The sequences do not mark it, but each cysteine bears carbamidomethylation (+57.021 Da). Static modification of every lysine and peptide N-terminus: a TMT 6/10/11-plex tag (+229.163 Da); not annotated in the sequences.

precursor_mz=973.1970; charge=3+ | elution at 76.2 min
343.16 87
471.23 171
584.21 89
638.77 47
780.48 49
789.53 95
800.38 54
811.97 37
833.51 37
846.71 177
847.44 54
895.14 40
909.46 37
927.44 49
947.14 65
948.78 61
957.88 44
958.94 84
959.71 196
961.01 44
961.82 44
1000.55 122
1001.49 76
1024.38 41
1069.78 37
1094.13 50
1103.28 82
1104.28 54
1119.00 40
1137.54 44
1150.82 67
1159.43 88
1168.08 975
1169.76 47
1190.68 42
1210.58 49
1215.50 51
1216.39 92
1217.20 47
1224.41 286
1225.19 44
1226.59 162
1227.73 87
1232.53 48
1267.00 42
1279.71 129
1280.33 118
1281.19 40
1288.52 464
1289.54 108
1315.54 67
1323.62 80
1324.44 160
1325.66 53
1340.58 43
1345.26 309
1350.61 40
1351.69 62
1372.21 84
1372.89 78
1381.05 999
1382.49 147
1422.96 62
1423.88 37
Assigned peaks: -
Best match: no peptide assigned

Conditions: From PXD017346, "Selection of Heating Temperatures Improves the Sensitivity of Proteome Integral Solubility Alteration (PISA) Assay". The analysed material came from Homo sapiens. Conditions of this sample: material: cell line lysate. For digestion, trypsin was used. Spectra from Orbitrap Fusion, fragmentation method CID. Fragment masses are of low resolution, good to about 0.5 m/z.